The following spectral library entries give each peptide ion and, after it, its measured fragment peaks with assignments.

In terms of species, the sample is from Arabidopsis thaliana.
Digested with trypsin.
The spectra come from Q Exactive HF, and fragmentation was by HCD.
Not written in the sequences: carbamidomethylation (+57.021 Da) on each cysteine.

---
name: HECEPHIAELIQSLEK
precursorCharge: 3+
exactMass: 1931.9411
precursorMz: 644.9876
MZ: [1143.66, 1088.51, 1039.48, 1030.58, 989.45, 959.54, 901.98, 898.46, 833.93, 831.46, 830.49, 820.42, 790.29, 763.86, 762.29, 759.40, 737.36, 734.40, 729.34, 717.41, 689.39, 665.31, 653.23, 642.33, 608.78, 604.33, 587.30, 556.18, 552.23, 541.29, 487.71, 476.27, 452.69, 452.19, 438.20, 395.65, 387.19, 381.65, 314.17, 302.09, 276.16, 267.11, 258.15, 254.15, 249.16, 239.11, 235.12, 229.12, 214.12, 207.12, 201.12, 199.18, 185.13, 175.12, 173.13, 157.13, 147.11, 136.08, 130.09, 129.10, 120.08, 110.07, 104.05, 102.06]
intensity: [12, 6, 4, 48, 12, 19, 4, 5, 12, 4, 11, 4, 22, 5, 3, 4, 4, 4, 6, 16, 23, 4, 12, 4, 26, 12, 4, 33, 22, 4, 12, 14, 7, 19, 11, 100, 4, 68, 4, 17, 13, 25, 4, 5, 4, 6, 6, 10, 5, 3, 14, 5, 11, 5, 4, 12, 15, 23, 5, 19, 24, 53, 4, 3]
assignment: ["y10+", null, null, "y9+", null, "y8+", null, "y15++", "y14++", null, "y7+", null, "b6+", "b13-H2O++", "a6+", null, null, null, "b12++", "y6+", "y12++", "b11++", "b5+", null, "b10++", "y5+", "y5-NH3+", "b4+", "b9++", null, "b8++", "y4+", null, "b7++", null, "b6++", null, null, "internal IAE", null, "y2+", "b2+", "y2-H2O+", null, null, "a2+", "internal PH", null, null, "internal PH-CO", "internal SL", null, "internal IA", null, "internal SL-CO", "internal IA-CO", "y1+", null, "y1-NH3+", "y1-H2O+", null, "immonium H", null, "immonium E"]
ID confidence: high, 99%

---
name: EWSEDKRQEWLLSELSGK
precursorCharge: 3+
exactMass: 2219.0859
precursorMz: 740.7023
MZ: [1068.46, 1032.57, 1004.43, 1003.94, 979.59, 952.99, 944.49, 909.47, 896.91, 895.89, 883.41, 860.38, 846.50, 845.45, 844.96, 787.44, 778.84, 750.34, 744.35, 735.84, 734.70, 733.41, 728.70, 723.39, 721.35, 701.92, 701.40, 697.69, 684.88, 676.80, 635.66, 620.32, 594.77, 490.30, 489.27, 487.22, 432.28, 404.25, 385.15, 346.12, 340.19, 332.11, 316.13, 302.09, 298.12, 291.17, 288.13, 270.13, 248.16, 245.08, 227.10, 217.08, 204.13, 199.11, 186.12, 180.10, 159.09, 157.06, 147.11, 136.08, 130.09, 130.07, 129.10, 102.06]
intensity: [6, 6, 5, 8, 22, 39, 3, 9, 3, 11, 6, 10, 8, 7, 6, 17, 15, 5, 3, 4, 100, 54, 10, 6, 6, 5, 10, 11, 6, 5, 5, 17, 3, 5, 20, 12, 5, 10, 6, 5, 7, 3, 6, 11, 18, 17, 22, 8, 3, 9, 14, 12, 16, 8, 3, 6, 7, 16, 11, 11, 5, 10, 16, 5]
assignment: [null, "y9+", null, null, null, "y16++", null, "y15++", null, null, null, null, "y8+", "y14++ M+1", "y14++", "y13++", null, null, "b11++", "b11-NH3++", "prec-H2O+++", "y7+", null, "y12++", null, null, null, "y17+++", null, null, "y16+++", "y6+", "b9++", null, null, null, null, "y4+", "b3-H2O+", null, null, "internal SED", "b2+", null, "b2-H2O+", "y3+", "a2+", null, null, "internal ED", null, "internal SE", "y2+", null, "y2-H2O+", null, "immonium W", null, "y1+", null, "y1-NH3+", null, "y1-H2O+", "a1+"]
ID confidence: high, 99%

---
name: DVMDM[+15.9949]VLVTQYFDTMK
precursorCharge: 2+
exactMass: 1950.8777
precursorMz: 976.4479
MZ: [1546.76, 1441.72, 1440.73, 1344.68, 1318.61, 1247.58, 1245.62, 1228.62, 1149.54, 1148.52, 1132.53, 1120.56, 1062.50, 1061.47, 1033.47, 932.42, 919.44, 915.40, 820.36, 804.36, 763.37, 756.35, 707.27, 705.33, 689.31, 660.33, 643.27, 641.30, 633.28, 608.20, 606.26, 604.29, 578.28, 574.29, 533.21, 494.23, 493.18, 475.22, 461.17, 420.12, 394.11, 379.20, 362.14, 346.14, 308.11, 301.96, 280.11, 278.15, 263.07, 251.10, 235.12, 223.11, 219.11, 215.14, 215.10, 208.69, 208.66, 187.11, 175.12, 147.11, 130.09, 129.10, 120.08, 110.07]
intensity: [6, 9, 7, 20, 25, 9, 83, 7, 10, 5, 68, 5, 5, 7, 100, 8, 5, 17, 21, 22, 6, 6, 35, 5, 5, 5, 9, 30, 7, 30, 8, 5, 6, 7, 10, 25, 28, 7, 19, 23, 41, 18, 22, 8, 9, 26, 6, 6, 27, 17, 6, 27, 7, 5, 40, 24, 40, 41, 10, 21, 7, 25, 20, 18]
assignment: [null, null, null, "y11+", null, null, "y10+", null, null, "b10+", "y9+", null, null, null, "y8+", "y7+", null, "y7-NH3+", "b7+", "y6+", null, null, "b6+", null, null, null, "b6-CH4SO+", "y5+", null, "b5+", null, null, null, null, null, "y4+", "internal VMDM[+15.9949]", "internal DM[+15.9949]VL", "b4+", null, "internal MDM[+15.9949]", "y3+", "internal DM[+15.9949]V", "b3+", null, null, null, "y2+", "internal DM[+15.9949]", null, null, null, null, null, "b2+", null, null, "a2+", null, "y1+", "y1-NH3+", "y1-H2O+", "immonium F", null]
ID confidence: high, 98%